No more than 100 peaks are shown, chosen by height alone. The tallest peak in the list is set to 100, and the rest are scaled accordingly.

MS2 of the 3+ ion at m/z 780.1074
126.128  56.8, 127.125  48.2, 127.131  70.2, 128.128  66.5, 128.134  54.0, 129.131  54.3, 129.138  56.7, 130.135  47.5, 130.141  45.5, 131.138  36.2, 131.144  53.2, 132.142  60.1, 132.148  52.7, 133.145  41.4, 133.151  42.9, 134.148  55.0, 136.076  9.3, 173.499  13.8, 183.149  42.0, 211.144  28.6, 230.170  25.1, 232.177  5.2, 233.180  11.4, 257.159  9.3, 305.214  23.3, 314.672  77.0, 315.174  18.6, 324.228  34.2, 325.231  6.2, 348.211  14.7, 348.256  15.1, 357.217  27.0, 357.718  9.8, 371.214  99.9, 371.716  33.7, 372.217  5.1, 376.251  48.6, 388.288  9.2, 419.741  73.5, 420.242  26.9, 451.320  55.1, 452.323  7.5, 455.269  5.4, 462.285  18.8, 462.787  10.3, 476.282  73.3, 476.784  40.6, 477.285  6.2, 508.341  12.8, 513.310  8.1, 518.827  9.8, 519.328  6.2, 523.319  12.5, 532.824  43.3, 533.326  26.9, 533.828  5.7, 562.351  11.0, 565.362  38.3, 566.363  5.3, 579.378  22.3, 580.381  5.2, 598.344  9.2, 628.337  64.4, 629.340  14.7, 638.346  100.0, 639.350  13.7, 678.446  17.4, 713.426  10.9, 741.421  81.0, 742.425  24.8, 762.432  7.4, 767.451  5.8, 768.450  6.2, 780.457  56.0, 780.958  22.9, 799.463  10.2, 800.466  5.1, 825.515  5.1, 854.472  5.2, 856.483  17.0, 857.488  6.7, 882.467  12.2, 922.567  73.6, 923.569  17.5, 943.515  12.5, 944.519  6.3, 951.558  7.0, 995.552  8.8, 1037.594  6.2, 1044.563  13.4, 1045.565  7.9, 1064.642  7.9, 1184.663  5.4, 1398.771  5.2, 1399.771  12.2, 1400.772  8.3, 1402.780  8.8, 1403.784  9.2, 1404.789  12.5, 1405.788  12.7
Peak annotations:
ion	m/z
y1	451.320
y2	579.378
y4	799.463
y5	856.483
y6	943.515
y7	1044.563
b1	376.251
b2	513.310
b2(2+)	257.159
b3	628.337
b3(2+)	314.672
b4	741.421
b4(2+)	371.214
b5(2+)	419.741
b6	951.558
b6(2+)	476.282
b7	1064.642
b7(2+)	532.824
b8(2+)	598.344
y2-NH3	562.351
a1	348.256
a4	713.426
a6	923.569
internal-IP-CO	183.149
internal-IP	211.144
internal-IPI	324.228
internal-PILM	455.269
immonium Y	136.076
cleaved tag	305.214
tag reporter	126.128
tag reporter	127.125
tag reporter	127.131
tag reporter	128.128
tag reporter	128.134
tag reporter	129.131
tag reporter	129.138
tag reporter	130.135
tag reporter	130.141
tag reporter	131.138
tag reporter	131.144
tag reporter	132.142
tag reporter	132.148
tag reporter	133.145
tag reporter	133.151
tag reporter	134.148
b3(2+) iso1	315.174
internal-IPI iso1	325.231
b4(2+) iso1	371.716
b4(2+) iso2	372.217
b5(2+) iso1	420.242
y1 iso1	452.323
b6(2+) iso1	476.784
b6(2+) iso2	477.285
b7(2+) iso1	533.326
b7(2+) iso2	533.828
y2 iso1	580.381
b3 iso1	629.340
b4 iso1	742.425
y4 iso1	800.466
y5 iso1	857.488
y6 iso1	944.519
y7 iso1	1045.565
Sequence: [TMTpro]-AHDIPILMVTSGGYQK[TMTpro]
Match confidence: 0.99
Chemical formula: C93[13C]14H174N22[15N]4O29S
Theoretical neutral mass: 2337.3012 Da
Precursor error: -0.3 ppm
Share of listed intensity explained: 76%
Bond coverage: 14 of 15
From protein: Histone deacetylase 11 (Hdac11, A0ABK0KYX2)
Protein's organism: Rattus norvegicus
Stretches of unproven order: G13-Y14

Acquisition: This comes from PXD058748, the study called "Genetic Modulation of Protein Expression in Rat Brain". The analysed material came from Rattus norvegicus. Conditions of this sample: material: whole brain. Digest: trypsin. The fragmentation method was HCD, and the measurements were made on Orbitrap Fusion.